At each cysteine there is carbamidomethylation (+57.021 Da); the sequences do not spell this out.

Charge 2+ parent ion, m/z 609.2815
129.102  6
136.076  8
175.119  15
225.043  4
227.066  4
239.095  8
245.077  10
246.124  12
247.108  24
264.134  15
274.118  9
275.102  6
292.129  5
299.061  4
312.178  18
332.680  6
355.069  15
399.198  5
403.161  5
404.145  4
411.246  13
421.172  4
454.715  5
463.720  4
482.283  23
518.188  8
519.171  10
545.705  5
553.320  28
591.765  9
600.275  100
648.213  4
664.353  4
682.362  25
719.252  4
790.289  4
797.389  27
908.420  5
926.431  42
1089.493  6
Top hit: QYEDEAAVHR
Estimated confidence: 99%
Modified residues: none; Chemical formula: C51H76N16O19; Monoisotopic mass: 1216.5473 Da; Precursor mass error: +1.0 ppm; Backbone bonds with an ion: 9 of 9; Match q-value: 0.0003; From protein: Alpha-1,2-mannosyltransferase MNN26 (MNN26, Q59R28); Location: 596-605; Organism: Candida albicans; Precursor neutral mass: 1216.548 Da
Ion assignments:
m/z 175.119: y1 +R
m/z 312.178: y2 +H
m/z 411.246: y3 +V
m/z 482.283: y4 +A
m/z 553.320: y5 +A
m/z 682.362: y6 +E
m/z 797.389: y7 +D
m/z 399.198: y7++
m/z 926.431: y8 +E
m/z 463.720: y8++
m/z 1089.493: y9 +Y
m/z 292.129: b2 +QY
m/z 421.172: b3 +E
m/z 664.353: y6-H2O
m/z 332.680: y6-H2O++
m/z 908.420: y8-H2O
m/z 454.715: y8-H2O++
m/z 274.118: b2-H2O
m/z 275.102: b2-NH3
m/z 403.161: b3-H2O
m/z 404.145: b3-NH3
m/z 518.188: b4-H2O
m/z 519.171: b4-NH3
m/z 648.213: b5-NH3
m/z 719.252: b6-NH3
m/z 790.289: b7-NH3
m/z 264.134: a2
m/z 600.275: precursor-H2O++
m/z 227.066: internal-ED-H2O
m/z 245.077: internal-ED
m/z 136.076: immonium Y

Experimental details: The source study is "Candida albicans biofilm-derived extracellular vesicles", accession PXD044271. Species of origin: Candida albicans. The sample: strain: SC5314; material: biofilm-derived extracellular vesicles; medium: RPMI 1640 with HEPES; time: 48 h biofilm growth. Digestion of the proteins employed trypsin. The mass spectrometer was Q Exactive HF.